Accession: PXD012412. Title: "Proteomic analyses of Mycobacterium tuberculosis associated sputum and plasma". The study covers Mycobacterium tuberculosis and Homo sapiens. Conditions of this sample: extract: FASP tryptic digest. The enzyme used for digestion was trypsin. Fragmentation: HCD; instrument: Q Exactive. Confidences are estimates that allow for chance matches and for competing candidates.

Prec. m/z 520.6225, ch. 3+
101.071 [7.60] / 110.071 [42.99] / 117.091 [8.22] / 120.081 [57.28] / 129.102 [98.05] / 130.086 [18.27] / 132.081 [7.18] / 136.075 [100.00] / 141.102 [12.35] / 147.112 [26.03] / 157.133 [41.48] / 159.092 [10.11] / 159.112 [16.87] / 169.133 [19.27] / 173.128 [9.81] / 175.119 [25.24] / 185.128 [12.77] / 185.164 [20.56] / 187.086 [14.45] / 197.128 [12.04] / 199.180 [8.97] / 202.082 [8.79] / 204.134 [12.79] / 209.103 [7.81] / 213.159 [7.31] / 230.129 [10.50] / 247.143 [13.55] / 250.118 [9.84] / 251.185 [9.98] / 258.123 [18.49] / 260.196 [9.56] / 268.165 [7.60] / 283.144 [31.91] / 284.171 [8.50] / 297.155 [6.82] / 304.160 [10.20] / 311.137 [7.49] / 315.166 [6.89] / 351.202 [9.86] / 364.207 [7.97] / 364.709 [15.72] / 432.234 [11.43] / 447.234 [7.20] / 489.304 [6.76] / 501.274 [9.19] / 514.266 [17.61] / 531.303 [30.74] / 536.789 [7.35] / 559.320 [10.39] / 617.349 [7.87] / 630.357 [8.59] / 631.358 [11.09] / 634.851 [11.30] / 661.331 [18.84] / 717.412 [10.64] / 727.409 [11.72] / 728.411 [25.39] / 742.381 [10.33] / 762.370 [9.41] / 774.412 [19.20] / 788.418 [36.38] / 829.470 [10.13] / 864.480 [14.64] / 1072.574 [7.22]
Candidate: KYPVAHFIDQTLK - 0.99
Modifications: none
Formula: C74H114N18O19
Theoretical neutral mass: 1558.8508 Da
Precursor error: -3.3 ppm
Backbone bonds with an ion: 8 of 12
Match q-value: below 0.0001
Protein match: Plasma protease C1 inhibitor (SERPING1, P05155)
Protein's organism: Homo sapiens
Order taken from the database: K1-Y2, P3-V4, I8-D9, Q10-T11
Peaks accounted for: 147.112 = y1, 260.196 = y2, 489.304 = y4, 717.412 = y6, 864.480 = y7, 501.274 = y8^2+, 1072.574 = y9, 536.789 = y9^2+, 634.851 = y11^2+, 559.320 = b5, 129.102 = y1-H2O, 130.086 = y1-NH3, 268.165 = PVA internal, 101.071 = imm(Q), 110.071 = imm(H), 120.081 = imm(F), 136.075 = imm(Y)